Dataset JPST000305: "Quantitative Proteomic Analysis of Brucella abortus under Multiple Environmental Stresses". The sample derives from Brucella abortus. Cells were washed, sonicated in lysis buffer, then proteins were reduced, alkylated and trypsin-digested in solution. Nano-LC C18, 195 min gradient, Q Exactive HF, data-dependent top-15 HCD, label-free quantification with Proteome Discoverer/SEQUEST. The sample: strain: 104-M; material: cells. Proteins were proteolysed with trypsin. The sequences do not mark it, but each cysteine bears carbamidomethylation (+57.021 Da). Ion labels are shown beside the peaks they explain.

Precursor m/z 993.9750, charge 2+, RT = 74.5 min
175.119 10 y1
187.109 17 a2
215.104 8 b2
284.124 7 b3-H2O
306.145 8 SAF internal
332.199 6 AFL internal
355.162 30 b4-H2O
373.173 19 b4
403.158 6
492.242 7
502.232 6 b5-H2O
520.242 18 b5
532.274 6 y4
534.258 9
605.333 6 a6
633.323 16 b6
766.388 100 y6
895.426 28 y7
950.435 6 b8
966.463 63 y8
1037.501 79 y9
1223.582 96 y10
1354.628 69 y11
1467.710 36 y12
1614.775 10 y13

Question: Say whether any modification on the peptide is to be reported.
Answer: No, none to report.

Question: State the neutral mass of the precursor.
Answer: By the relation M = (m/z − 1.00728) × 2, M is 1985.935 Da.

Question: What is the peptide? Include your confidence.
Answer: DVSAFLMWAAEPHLEDR
Probability correct: 0.99

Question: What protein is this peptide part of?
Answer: Cytochrome c1 (BruAb1_1530, Q57BX6), residues 248 to 264.

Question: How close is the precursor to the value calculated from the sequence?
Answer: With a calculated m/z of 993.9725, the error comes to +2.5 ppm.

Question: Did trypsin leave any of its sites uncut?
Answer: No missed cleavages.